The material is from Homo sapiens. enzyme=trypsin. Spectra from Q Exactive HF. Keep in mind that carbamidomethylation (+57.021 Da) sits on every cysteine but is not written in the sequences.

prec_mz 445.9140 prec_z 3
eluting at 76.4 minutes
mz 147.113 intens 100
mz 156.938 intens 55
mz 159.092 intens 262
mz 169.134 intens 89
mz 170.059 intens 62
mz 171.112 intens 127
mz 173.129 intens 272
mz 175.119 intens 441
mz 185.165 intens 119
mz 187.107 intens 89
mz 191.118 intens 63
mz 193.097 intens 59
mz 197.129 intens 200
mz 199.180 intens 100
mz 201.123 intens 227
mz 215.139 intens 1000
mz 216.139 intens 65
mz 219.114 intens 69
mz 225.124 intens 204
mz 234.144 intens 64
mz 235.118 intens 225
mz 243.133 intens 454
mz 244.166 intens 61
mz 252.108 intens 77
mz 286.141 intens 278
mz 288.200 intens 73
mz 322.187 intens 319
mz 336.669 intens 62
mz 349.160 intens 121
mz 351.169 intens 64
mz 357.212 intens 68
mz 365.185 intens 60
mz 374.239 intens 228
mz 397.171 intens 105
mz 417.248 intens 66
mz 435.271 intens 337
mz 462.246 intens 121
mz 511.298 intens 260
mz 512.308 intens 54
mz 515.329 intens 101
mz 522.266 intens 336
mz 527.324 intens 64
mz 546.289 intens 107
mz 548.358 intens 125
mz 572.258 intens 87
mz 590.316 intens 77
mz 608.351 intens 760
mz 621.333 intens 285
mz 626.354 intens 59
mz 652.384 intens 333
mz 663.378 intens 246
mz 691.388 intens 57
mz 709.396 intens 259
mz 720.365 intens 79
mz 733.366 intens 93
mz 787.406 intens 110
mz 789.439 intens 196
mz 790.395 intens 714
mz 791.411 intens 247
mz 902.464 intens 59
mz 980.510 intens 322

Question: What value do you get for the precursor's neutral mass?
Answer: (m/z − 1.00728) × 3 = 1334.720 Da.

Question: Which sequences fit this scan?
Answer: IELGDVTPHNIK, confident

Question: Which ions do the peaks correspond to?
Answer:
147.113 → y1
215.139 → a2
216.139 → a2 M+1
225.124 → b2-H2O
243.133 → b2
286.141 → int(LGD)
349.160 → int(PHN)
357.212 → y3-NH3
374.239 → y3
462.246 → y8^2
511.298 → y4
608.351 → y5
691.388 → y6-H2O
709.396 → y6
980.510 → y9

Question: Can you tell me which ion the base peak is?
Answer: m/z 215.139, ion a2, the first 2 residues (IE), charge 1+, minus CO.

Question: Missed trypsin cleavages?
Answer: Zero.